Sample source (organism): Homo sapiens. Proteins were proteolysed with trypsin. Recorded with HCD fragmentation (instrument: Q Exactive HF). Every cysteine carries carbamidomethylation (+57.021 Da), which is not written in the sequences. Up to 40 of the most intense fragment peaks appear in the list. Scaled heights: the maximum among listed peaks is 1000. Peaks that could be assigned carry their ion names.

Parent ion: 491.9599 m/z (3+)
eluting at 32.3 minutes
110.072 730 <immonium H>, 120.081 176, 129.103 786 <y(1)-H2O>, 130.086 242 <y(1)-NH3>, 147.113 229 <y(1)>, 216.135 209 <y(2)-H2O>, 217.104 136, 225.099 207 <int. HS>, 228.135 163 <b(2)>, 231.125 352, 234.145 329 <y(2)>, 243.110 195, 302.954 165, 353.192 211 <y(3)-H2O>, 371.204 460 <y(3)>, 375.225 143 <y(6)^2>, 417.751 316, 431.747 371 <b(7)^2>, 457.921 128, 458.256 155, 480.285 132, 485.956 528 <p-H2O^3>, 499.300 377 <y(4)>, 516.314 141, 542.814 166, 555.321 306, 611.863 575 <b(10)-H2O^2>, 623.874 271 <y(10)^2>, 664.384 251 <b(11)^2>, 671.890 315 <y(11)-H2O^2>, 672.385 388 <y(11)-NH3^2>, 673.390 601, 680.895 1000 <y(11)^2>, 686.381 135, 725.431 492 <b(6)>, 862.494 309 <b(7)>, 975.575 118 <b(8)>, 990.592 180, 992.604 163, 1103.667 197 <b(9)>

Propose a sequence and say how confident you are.
INVRIEHIKHSK
ID confidence: 99%

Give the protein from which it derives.
Large ribosomal subunit protein eL21 (RPL21, P46778), residues 89 to 100.